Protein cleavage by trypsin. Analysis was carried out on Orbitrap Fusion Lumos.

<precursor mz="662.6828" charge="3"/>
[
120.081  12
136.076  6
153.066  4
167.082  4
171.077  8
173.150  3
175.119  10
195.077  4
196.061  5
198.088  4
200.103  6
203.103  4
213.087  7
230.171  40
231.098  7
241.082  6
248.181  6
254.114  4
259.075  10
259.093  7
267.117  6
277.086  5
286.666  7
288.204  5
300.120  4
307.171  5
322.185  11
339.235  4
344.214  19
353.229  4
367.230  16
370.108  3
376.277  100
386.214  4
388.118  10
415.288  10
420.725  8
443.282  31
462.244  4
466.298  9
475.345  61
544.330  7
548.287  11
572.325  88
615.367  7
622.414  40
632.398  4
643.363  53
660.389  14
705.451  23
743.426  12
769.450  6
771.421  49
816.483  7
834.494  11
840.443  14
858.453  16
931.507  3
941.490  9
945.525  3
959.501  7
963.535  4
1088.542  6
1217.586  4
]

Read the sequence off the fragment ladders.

Given a precursor m/z of 662.6828 and a charge of 3+, the neutral mass equals 1985.027 Da.

The y ladder begins at 19.018 (water plus a proton) and is read from the C-terminus:
y1 376.277: +357.259 = K(+229.16)
y2 475.345: +99.068 = V
y3 622.414: +147.069 = F
y4 769.450: +147.036 = M(+15.99)
Spacing between the final y ion and MH+: 1216.58 = a gap, not read here

Stepping through the b ions from the N-terminus, beginning from a proton (1.007):
b1 344.214: +343.207 = N with the terminal +229.16
b2 443.282: +99.068 = V
b3 572.325: +129.043 = E
b4 643.363: +71.038 = A
b5 771.421: +128.058 = Q
b6 858.453: +87.032 = S
b7 959.501: +101.048 = T
b8 1088.542: +129.041 = E
b9 1217.586: +129.044 = E

Spectrum assigned to [TMT6plex]-NVEAQSTEEM[Oxidation]FVK[TMT6plex] (calc. 1985.018 Da).

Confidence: 99%
Fragment assignments:
ion	m/z
Imm-F	120.081
int. AQ	200.103
int. TE-CO	203.103
int. TE-H2O	213.087
intact tag	230.171
int. TE	231.098
int. EE-H2O	241.082
int. EM[Oxidation]-H2O	259.075
int. EE	259.093
int. EM[Oxidation]	277.086
b1	344.214
y1	376.277
a2	415.288
b2	443.282
y2	475.345
a3	544.330
b3	572.325
a4	615.367
y3	622.414
b4	643.363
y4-CH4SO	705.451
a5	743.426
y4	769.450
b5	771.421
y5-CH4SO	834.494
b6-H2O	840.443
b6	858.453
a7	931.507
b7-H2O	941.490
b7	959.501
y6-CH4SO	963.535
b8	1088.542
b9	1217.586